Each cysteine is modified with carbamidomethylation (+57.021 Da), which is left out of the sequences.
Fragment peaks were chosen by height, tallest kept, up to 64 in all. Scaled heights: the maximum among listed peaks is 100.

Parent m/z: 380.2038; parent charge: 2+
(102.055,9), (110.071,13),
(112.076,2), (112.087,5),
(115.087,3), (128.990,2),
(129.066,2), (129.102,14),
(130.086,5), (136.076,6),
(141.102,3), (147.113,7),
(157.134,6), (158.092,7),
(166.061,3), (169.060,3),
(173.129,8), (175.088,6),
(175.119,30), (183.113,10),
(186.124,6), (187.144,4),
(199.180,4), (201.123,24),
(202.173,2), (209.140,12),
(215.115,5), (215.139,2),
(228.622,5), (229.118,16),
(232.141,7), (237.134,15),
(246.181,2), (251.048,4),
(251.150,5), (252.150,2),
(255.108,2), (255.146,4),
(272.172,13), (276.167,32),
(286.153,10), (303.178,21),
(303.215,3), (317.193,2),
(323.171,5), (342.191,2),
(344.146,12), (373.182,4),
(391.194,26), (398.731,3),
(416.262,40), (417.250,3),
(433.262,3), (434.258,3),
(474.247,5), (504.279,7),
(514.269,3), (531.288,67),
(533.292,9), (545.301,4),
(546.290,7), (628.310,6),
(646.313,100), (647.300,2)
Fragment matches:
ion	m/z
y1 +R	175.119
y2 +G	232.141
y3 +A	303.178
y4 +I	416.262
y5 +D	531.288
y6 +D	646.313
b2 +ID	229.118
b3 +D	344.146
y1-NH3	158.092
y2-NH3	215.115
y3-NH3	286.153
y6-H2O	628.310
a2	201.123
AG internal	129.066
imm. R-NH3	112.087
Best match: IDDIAGR (near certain, 99%)
Modified residues: none; Elemental formula: C31H54N10O12; Precursor error: +1.0 ppm; Intensity explained: 54%; Bonds covered: 6 of 6; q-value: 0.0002

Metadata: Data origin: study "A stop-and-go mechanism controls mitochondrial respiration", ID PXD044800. Source organism: Saccharomyces cerevisiae. Experimental condition: material: mitochondria. enzyme=trypsin. Spectra were acquired on Orbitrap Exploris 480.